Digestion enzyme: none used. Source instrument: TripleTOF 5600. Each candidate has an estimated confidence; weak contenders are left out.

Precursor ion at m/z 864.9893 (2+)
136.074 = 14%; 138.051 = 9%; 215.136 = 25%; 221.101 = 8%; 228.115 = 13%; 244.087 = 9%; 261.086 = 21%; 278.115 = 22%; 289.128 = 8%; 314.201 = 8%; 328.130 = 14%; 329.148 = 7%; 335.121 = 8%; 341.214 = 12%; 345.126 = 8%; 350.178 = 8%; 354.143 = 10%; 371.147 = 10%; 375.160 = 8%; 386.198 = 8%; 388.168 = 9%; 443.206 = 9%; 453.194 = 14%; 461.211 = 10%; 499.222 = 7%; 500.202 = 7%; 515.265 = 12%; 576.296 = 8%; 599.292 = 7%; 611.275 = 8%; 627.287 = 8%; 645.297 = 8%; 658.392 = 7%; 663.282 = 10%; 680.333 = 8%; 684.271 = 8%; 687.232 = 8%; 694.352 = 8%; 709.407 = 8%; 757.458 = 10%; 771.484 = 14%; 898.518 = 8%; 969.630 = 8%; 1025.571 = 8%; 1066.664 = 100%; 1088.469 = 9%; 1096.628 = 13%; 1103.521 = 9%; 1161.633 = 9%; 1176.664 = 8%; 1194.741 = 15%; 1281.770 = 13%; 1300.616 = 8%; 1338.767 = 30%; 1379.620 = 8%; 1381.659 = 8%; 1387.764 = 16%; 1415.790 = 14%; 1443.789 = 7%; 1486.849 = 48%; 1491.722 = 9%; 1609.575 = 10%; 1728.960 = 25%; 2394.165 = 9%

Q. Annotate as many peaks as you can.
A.
  1066.664 y10
  1338.767 y13
  215.136 y2
  1728.960 precursor
  278.115 b2
  261.086 b2-NH3
  1387.764 a13
  1194.741 y11
  1415.790 b13
  136.074 Y immonium
  771.484 y7
  1281.770 y12
  1176.664 y11-H2O
  969.630 y9
  314.201 y3
  645.297 b6-H2O
  658.392 y6

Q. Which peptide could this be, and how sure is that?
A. YNLGSQPVVLRSTVPV [high, 99%]

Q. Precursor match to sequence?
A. theoretical_mz=864.9858; error=+4.1 ppm.

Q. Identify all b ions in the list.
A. b2 and b13.

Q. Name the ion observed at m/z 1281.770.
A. The peak at m/z 1281.770 is y12: the last 12 residues (SQPVVLRSTVPV), charge 1+.

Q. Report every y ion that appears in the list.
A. y2, y3, y6, y7, y9, y10, y11, y12 and y13.